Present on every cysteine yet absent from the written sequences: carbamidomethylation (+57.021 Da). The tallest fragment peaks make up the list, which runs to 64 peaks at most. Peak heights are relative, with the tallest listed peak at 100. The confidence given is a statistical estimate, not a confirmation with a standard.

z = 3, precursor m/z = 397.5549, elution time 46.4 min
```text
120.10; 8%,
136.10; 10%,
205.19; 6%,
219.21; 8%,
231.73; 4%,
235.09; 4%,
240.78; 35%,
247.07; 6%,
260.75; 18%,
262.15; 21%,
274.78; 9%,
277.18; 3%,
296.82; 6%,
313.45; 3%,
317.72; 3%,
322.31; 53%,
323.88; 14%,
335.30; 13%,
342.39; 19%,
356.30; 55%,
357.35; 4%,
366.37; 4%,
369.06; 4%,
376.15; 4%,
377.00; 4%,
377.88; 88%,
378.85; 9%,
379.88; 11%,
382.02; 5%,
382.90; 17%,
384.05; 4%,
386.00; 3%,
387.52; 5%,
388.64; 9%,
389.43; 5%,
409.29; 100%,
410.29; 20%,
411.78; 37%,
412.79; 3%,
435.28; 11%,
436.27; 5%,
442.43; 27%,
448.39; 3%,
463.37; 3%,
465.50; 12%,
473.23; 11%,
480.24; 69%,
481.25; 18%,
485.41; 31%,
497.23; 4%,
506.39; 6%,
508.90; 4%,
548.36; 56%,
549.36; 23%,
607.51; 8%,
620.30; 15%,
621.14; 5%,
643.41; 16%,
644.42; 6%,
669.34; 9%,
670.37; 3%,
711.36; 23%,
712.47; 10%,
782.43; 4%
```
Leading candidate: SHLPIYAFSR (0.99)
Mods: none; Precursor mass error: +15.5 ppm; Neutral mass: 1189.643 Da; Order not shown by the fragments: S1-P4
Annotated peaks:
```text
120.10; 8% "imm F",
136.10; 10% "imm Y",
205.19; 6% "y(3)++",
219.21; 8% "n/a",
231.73; 4% "n/a",
235.09; 4% "n/a",
240.78; 35% "y(4)++",
247.07; 6% "n/a",
260.75; 18% "n/a",
262.15; 21% "y(2)",
274.78; 9% "b(5)++",
277.18; 3% "n/a",
296.82; 6% "n/a",
313.45; 3% "n/a",
317.72; 3% "n/a",
322.31; 53% "y(5)++",
323.88; 14% "n/a",
335.30; 13% "n/a",
342.39; 19% "n/a",
356.30; 55% "b(6)++",
357.35; 4% "n/a",
366.37; 4% "n/a",
369.06; 4% "n/a",
376.15; 4% "n/a",
377.00; 4% "n/a",
377.88; 88% "n/a",
378.85; 9% "n/a",
379.88; 11% "n/a",
382.02; 5% "n/a",
382.90; 17% "b(7)-H2O++",
384.05; 4% "n/a",
386.00; 3% "n/a",
387.52; 5% "n/a",
388.64; 9% "n/a",
389.43; 5% "n/a",
409.29; 100% "y(3)",
410.29; 20% "y(3) isotope",
411.78; 37% "n/a",
412.79; 3% "n/a",
435.28; 11% "b(4)",
436.27; 5% "n/a",
442.43; 27% "n/a",
448.39; 3% "n/a",
463.37; 3% "n/a",
465.50; 12% "b(8)++",
473.23; 11% "n/a",
480.24; 69% "y(4)",
481.25; 18% "y(4) isotope",
485.41; 31% "n/a",
497.23; 4% "n/a",
506.39; 6% "n/a",
508.90; 4% "b(9)++",
548.36; 56% "b(5)",
549.36; 23% "b(5) isotope",
607.51; 8% "n/a",
620.30; 15% "n/a",
621.14; 5% "n/a",
643.41; 16% "y(5)",
644.42; 6% "y(5) isotope",
669.34; 9% "n/a",
670.37; 3% "n/a",
711.36; 23% "b(6)",
712.47; 10% "b(6) isotope",
782.43; 4% "b(7)"
```

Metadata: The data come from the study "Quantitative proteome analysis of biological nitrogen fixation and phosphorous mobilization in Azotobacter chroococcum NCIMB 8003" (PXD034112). Sample conditions: organism: Azotobacter chroococcum; strain: NCIMB 8003; material: cells. Enzyme: trypsin. The measurements used Orbitrap Fusion as the mass spectrometer and CID for fragmentation. MS2 resolution: low (0.5 m/z tolerance).